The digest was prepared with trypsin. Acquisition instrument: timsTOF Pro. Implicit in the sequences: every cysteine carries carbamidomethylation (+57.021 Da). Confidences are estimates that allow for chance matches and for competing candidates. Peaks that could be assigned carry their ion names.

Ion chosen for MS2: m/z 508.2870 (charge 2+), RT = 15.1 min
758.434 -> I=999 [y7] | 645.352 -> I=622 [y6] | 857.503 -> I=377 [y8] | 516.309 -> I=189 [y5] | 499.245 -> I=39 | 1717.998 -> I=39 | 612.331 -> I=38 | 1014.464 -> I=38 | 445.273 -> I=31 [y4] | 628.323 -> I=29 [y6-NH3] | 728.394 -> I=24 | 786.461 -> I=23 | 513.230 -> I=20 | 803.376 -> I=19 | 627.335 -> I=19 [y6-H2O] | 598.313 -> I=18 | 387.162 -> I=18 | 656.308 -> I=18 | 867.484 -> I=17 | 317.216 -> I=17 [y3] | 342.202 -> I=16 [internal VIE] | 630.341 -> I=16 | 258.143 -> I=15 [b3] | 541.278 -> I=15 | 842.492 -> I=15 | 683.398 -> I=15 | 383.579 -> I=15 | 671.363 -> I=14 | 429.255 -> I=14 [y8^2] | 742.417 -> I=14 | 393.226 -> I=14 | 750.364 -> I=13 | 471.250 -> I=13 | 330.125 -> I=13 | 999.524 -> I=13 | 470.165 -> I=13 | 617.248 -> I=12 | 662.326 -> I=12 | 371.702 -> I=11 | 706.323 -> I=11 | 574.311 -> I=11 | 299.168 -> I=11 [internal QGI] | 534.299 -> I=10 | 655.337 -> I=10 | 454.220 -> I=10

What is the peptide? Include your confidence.
SAVIEAQGIK
Est. probability: 0.99

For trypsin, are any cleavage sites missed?
Missed sites: 0.